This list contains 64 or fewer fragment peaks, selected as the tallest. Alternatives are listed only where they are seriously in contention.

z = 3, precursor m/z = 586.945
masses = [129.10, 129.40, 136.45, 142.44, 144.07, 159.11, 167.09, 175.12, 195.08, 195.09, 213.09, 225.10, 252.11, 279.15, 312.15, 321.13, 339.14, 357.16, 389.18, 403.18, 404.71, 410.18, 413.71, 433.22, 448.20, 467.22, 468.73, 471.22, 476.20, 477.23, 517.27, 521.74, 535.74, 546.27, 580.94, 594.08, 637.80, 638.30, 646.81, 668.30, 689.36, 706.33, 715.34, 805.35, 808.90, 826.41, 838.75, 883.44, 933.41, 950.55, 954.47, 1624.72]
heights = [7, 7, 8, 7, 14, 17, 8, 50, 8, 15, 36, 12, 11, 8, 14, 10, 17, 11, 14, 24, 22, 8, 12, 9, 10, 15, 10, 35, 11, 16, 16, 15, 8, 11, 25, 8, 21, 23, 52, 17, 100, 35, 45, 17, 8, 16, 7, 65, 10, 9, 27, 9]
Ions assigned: 689.36 y6+, 883.44 y8+, 646.81 y12++, 175.12 y1+, 715.34 y13++, 213.09 b2-H2O+, 706.33 y13-H2O++, 954.47 y9+, 580.94 precursor-H2O+++, 403.18 b7++, 638.30 y12-NH3++, 404.71 y7-H2O++, 637.80 y12-H2O++, 339.14 internal-HSN, 668.30 b6+, 805.35 b7+, 477.23 y13+++, 826.41 y7+, 517.27 y4+, 467.22 b4+, 195.09 internal-GH, 144.07 b1+, 312.15 b3-H2O+, 225.10 internal-HS, 413.71 y7++, 252.11 internal-NH, 546.27 y10++, 476.20 internal-HSNH, 933.41 b9+, 468.73 y9-H2O++, 321.13 internal-HSN-H2O, 433.22 y8-H2O++, 535.74 b10++, 167.09 internal-GH-CO, 410.18 internal-SNHA
Best match: (ac)-TSVHSNHAGHTAINDR [0.99]
PTMs: acetylation on the N-terminus
Explained intensity: 81%
Cleavages seen: 10 of 15
Source protein: t-SNARE coiled-coil homology domain-containing protein (Mp_7g06700, A0AAF6BWV0)
Protein's organism: Marchantia polymorpha
Stretches of unproven order: S2-V3, S5-N6, T11-A12, I13-D15

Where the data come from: Material from Marchantia polymorpha was analysed. Proteins were subjected to digestion with trypsin. Spectra from Orbitrap Exploris 480, fragmentation method HCD.